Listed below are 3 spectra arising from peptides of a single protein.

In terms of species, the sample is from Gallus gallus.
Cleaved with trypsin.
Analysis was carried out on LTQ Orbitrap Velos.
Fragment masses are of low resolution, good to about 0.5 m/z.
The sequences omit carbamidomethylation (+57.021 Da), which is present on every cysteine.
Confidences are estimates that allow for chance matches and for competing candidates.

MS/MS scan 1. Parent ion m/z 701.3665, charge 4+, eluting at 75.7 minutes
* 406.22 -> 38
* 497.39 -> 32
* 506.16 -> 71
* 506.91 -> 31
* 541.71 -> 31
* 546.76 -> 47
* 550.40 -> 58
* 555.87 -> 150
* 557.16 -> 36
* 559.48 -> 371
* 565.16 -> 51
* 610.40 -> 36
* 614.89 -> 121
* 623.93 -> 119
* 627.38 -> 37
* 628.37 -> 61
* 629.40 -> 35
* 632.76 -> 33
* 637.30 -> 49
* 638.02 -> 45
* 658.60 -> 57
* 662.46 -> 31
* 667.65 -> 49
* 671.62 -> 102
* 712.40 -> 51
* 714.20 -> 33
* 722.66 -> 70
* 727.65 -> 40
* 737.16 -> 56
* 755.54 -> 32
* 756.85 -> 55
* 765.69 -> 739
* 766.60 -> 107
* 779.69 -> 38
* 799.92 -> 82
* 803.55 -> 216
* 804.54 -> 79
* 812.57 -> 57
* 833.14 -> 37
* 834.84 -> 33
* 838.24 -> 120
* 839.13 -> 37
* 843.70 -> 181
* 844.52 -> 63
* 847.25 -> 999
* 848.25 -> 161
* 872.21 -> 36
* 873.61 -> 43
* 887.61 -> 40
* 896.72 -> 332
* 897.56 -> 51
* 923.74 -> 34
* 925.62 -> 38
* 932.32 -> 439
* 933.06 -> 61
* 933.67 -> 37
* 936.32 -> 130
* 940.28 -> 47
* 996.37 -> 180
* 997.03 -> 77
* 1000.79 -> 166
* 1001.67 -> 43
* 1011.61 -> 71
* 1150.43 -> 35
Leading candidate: GKSPEEALQAVYGLIEGKEPSNVGTTK
Confidence: very high
Alternative assignments: none close
Ions assigned: y16²⁺ 847.25, y15²⁺ 765.69, y18²⁺ or y9 932.32, y11²⁺ 559.48, y17²⁺ 896.72, y8 803.55, b16²⁺ 843.70, y19²⁺ 996.37, b19²⁺ 1000.79, b11²⁺ 555.87, b18²⁺ 936.32, y16-H2O²⁺ or y24-H2O³⁺ 838.24, y12²⁺ 623.93, y13-H2O²⁺ 671.62, b23³⁺ 799.92, y8 13C 804.54, b10 1011.61, b6 628.37, b8 812.57, y14²⁺ 737.16, y4 406.22, b17²⁺ 872.21, b6-H2O 610.40

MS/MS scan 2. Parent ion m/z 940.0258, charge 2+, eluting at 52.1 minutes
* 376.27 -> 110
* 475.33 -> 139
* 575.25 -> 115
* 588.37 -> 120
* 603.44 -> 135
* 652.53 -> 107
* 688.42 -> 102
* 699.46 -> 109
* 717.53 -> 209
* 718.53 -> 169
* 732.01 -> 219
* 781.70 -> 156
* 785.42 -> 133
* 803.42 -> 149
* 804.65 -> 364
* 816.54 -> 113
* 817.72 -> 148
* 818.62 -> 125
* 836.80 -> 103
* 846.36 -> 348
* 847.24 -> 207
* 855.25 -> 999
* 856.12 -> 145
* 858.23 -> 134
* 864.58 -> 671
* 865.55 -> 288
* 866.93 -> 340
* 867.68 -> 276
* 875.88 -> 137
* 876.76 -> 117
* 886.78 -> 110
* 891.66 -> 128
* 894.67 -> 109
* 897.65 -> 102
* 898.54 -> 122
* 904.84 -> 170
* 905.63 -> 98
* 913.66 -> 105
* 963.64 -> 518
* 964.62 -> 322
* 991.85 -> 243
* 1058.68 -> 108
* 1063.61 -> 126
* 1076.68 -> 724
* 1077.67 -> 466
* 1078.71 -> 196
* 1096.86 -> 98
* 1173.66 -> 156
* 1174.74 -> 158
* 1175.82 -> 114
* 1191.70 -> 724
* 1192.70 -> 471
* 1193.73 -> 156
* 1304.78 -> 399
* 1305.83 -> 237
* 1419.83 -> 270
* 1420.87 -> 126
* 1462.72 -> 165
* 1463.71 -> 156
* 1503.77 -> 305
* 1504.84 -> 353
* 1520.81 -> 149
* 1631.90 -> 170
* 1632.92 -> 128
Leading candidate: AVTSTDIDIVFNKVKTK
Confidence: very high
Alternative assignments: none close
Ions assigned: y15²⁺ 855.25, y9 1076.68, y10 1191.70, y7 864.58, y8 963.64, y10 13C 1192.70, y9 13C 1077.67, y11 1304.78, y14²⁺ 804.65, b14 13C 1504.84, b16²⁺ 866.93, y8 13C 964.62, b14 1503.77, y7 13C 865.55, y12 1419.83, y11 13C 1305.83, y6 717.53, b15 1631.90, y10-H2O 1173.66, b8 803.42, y13 1520.81, y4 475.33, y5 603.44, b8-H2O 785.42, b15 13C 1632.92, y12 13C 1420.87, b9-H2O 898.54, b6 575.25, b15²⁺ 816.54, y3 376.27, y6-H2O 699.46, y9-H2O 1058.68, b7 688.42

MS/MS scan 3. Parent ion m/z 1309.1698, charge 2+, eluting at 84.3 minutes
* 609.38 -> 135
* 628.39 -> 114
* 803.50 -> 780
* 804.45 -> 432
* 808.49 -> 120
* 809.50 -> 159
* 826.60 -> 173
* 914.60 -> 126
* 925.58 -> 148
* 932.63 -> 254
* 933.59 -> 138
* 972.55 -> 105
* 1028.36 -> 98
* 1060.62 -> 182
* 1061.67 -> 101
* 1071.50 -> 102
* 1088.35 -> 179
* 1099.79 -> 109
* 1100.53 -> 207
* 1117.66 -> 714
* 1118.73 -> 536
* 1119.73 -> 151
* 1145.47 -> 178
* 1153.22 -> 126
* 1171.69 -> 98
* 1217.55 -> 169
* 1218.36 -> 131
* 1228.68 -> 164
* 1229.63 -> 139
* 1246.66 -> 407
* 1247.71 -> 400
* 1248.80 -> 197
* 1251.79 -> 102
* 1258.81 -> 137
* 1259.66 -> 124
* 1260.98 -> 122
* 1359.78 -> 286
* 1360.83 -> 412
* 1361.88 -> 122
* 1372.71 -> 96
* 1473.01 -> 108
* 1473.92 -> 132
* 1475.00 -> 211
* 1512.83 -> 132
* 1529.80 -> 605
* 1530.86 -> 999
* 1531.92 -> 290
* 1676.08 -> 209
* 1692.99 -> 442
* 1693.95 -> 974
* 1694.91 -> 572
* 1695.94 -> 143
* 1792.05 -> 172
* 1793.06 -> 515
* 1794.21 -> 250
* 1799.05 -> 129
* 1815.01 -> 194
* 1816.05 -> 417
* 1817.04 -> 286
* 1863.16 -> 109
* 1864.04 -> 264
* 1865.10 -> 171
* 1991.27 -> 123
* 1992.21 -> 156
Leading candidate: SPEEALQAVYGLIEGKEPSNVGTTK
Confidence: very high
Alternative assignments: none close
Ions assigned: y8 803.50, y11 1117.66, y15 1529.80, y11 13C 1118.73, y16 1692.99, y8 13C 804.45, y12 1246.66, y12 13C 1247.71, y13 1359.78, y9 932.63, y11-NH3 1100.53, b17 1815.01, y10 1060.62, y21²⁺ 1088.35, b11 1145.47, b8 826.60, y17 1792.05, y12-H2O 1228.68, b8-NH3 809.50, b9 925.58, y9 13C 933.59, b12 1258.81, b6-H2O 609.38, y15-NH3 1512.83, y9-H2O 914.60, b12 13C 1259.66, b8-H2O 808.49, y18 1863.16, y14 1473.01, b10-NH3 1071.50, y10 13C 1061.67

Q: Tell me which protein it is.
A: Tubulin polymerization promoting protein family member 2 (TPPP2, A0A8V0YA00).

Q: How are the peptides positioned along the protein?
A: AVTSTDIDIVFNKVKTK (43-59), GKSPEEALQAVYGLIEGKEPSNVGTTK (83-109), SPEEALQAVYGLIEGKEPSNVGTTK (85-109).

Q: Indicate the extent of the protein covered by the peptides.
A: The protein has 168 residues and they cover 44 of them (26%).